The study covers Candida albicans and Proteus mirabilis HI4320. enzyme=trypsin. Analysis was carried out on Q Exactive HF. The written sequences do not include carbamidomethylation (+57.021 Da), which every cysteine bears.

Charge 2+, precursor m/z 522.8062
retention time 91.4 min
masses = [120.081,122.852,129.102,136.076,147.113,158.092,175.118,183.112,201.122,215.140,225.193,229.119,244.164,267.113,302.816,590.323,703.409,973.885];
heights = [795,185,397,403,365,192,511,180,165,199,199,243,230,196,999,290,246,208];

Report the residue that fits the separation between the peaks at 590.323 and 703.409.
Measured gap 113.086 versus residue mass 113.084: a match to leucine or isoleucine (L/I).

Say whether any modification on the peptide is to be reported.
No, nothing to report.

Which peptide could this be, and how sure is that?
IDILNITSR
Estimated probability: 99%

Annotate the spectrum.
158.09,y1-NH3
175.12,y1
201.12,a2
229.12,b2
590.32,y5
703.41,y6

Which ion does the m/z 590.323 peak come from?
You are looking at y5 at m/z 590.323, which corresponds to the last 5 residues (NITSR), charge 1+.

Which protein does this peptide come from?
Membrane protein (PMI0251, B4EUI7, Proteus mirabilis), residues 115 to 123.

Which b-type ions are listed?
b2.